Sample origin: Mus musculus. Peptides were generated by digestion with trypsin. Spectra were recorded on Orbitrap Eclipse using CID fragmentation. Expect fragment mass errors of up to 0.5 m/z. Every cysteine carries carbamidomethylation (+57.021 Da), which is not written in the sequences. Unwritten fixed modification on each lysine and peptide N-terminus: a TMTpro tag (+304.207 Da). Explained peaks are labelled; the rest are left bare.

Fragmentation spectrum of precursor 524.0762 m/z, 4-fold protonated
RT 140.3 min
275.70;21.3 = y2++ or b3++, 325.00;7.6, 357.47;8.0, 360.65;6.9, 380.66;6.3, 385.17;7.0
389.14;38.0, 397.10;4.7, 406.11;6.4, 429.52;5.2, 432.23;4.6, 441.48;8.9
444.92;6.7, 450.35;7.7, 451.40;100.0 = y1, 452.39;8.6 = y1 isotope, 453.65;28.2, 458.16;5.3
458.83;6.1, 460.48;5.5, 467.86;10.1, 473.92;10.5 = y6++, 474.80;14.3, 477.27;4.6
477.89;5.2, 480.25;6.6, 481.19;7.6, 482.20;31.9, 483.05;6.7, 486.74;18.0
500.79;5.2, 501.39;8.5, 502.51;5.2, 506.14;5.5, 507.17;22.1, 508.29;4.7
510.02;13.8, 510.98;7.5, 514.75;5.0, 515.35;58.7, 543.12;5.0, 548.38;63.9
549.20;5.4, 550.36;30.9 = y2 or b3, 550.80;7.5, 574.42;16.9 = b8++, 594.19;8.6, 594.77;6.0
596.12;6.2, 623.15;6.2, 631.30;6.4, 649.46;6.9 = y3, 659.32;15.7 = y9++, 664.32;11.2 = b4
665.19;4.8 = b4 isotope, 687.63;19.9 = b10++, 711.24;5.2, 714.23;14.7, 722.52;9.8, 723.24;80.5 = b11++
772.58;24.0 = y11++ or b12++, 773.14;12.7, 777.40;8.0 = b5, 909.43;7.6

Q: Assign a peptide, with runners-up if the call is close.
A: TSGNLEQLLLAVVK (almost certain)

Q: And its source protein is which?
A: Annexin A5 (Anxa5, P48036), residues 227 to 240.

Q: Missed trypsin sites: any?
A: No missed cleavages.

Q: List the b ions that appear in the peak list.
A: b4, b5, b8, b10 and b11.